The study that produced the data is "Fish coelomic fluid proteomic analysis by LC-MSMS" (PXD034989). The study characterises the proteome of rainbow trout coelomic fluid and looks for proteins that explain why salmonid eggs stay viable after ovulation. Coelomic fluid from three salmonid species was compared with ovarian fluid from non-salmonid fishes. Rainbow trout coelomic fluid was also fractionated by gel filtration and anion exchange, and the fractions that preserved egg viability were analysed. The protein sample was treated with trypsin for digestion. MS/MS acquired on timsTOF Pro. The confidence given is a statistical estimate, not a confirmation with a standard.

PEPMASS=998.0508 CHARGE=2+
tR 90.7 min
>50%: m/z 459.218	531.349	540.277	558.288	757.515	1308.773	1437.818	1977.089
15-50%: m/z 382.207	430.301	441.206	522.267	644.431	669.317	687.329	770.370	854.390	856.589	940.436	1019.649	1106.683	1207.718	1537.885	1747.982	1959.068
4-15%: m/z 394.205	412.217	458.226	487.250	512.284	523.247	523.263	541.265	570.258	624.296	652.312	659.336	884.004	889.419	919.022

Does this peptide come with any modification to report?
Negative.

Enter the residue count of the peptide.
Peptide length = 19 residues.

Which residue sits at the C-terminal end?
Lysine, written K.

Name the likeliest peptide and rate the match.
ASAQTVETTSYVLLTGLIK
How sure: confident, 99%

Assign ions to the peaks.
430.301	y4
441.206	b5-H2O
458.226	internal QTVE
459.218	b5
531.349	y5
540.277	b6-H2O
541.265	b6-NH3
558.288	b6
644.431	y6
659.336	a7
669.317	b7-H2O
687.329	b7
757.515	y7
770.370	b8-H2O
856.589	y8
889.419	b9
919.022	y17^2
1019.649	y9
1106.683	y10
1207.718	y11
1308.773	y12
1437.818	y13
1747.982	y16-H2O